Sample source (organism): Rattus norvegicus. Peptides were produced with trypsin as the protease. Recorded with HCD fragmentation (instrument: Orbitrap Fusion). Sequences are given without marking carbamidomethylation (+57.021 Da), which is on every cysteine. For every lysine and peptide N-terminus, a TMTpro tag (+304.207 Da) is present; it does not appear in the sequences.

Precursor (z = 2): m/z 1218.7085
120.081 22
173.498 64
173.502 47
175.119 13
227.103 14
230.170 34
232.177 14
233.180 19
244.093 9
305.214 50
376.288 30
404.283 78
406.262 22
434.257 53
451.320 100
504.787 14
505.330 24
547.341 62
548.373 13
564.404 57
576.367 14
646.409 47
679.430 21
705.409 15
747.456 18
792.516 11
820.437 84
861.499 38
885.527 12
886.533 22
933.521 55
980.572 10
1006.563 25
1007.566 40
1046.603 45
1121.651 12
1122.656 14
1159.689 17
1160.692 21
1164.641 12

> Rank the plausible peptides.
VTAEDLILIENELDIK
ID confidence: firm, 99%

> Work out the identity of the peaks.
y1	451.320
b5	820.437
b1	404.283
y2	564.404
b6	933.521
cleaved tag	305.214
b7	1046.603
a1	376.288
b2	505.330
b8 isotope	1160.692
y3	679.430
b8	1159.689
b4	705.409
b3	576.367
a3	548.373
y7	1164.641
y4	792.516
int EN	244.093

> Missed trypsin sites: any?
The peptide contains none.